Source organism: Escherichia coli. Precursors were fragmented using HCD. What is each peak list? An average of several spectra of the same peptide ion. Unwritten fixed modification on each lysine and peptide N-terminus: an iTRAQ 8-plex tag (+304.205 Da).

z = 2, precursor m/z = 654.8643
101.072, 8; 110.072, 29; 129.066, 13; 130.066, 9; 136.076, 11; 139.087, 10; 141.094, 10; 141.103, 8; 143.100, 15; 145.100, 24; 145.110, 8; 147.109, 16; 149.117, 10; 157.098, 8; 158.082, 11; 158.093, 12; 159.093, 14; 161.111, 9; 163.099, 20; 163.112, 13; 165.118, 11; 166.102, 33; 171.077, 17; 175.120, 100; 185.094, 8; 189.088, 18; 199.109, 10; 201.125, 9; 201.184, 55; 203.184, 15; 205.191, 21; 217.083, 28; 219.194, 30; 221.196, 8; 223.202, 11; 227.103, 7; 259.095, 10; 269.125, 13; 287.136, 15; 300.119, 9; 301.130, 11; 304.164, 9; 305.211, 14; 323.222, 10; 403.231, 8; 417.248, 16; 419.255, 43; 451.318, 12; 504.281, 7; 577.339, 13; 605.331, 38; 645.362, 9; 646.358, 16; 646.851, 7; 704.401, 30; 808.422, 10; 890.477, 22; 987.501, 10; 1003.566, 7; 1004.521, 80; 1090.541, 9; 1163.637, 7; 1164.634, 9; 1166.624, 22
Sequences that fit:
1. NWVTTVER - 99%
Backbone bonds with an ion: 7 of 7 | Protein: Probable L,D-transpeptidase ErfK/SrfK (erfK, P39176) | Organism: Escherichia coli | Residues the ladder does not order: none
Explained peaks:
- y_1-NH3, 158.093
- imm. W, 159.093
- y_1, 175.120
- y_2-NH3, 287.136
- y_2, 304.164
- whole tag, 305.211
- y_3, 403.231
- b_1, 419.255
- y_4, 504.281
- a_2, 577.339
- b_2, 605.331
- prec-NH3 2+, 646.358
- prec-NH3 2+ isotope, 646.851
- b_3, 704.401
- y_7, 890.477